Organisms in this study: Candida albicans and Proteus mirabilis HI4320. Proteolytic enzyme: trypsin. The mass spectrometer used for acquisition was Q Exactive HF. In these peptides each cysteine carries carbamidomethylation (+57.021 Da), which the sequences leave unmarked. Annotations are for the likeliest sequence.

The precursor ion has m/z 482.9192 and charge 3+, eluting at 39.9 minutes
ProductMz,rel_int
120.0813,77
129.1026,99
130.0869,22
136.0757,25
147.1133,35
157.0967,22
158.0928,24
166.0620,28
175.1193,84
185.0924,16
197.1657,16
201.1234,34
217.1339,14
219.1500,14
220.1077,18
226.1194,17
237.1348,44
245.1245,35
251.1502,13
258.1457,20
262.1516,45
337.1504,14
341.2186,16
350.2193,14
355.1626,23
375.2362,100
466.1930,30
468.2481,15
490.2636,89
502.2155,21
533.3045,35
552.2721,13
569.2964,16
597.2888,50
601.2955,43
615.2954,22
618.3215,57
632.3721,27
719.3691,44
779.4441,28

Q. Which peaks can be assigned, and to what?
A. {"y1 +R": 175.1193, "y2 +S": 262.1516, "y3 +L": 375.2362, "y4 +D": 490.2636, "y5 +Q": 618.3215, "y6 +T": 719.3691, "b4": 502.2155, "b5 +L": 615.2954, "y1-NH3": 158.0928, "y2-NH3": 245.1245, "y5-NH3": 601.2955, "b3-H2O": 355.1626, "b5-H2O": 597.2888, "int(LS)": 201.1234, "int(KE)": 258.1457}

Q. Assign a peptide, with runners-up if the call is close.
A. EDKELITQDLSR 0.99

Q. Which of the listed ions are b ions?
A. b4 and b5.

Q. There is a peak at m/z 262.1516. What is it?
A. The peak at m/z 262.1516 is y2: the last 2 residues (SR), charge 1+.

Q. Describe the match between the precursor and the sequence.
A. The theoretical value, m/z 482.9193, yields a relative error of -0.3 ppm.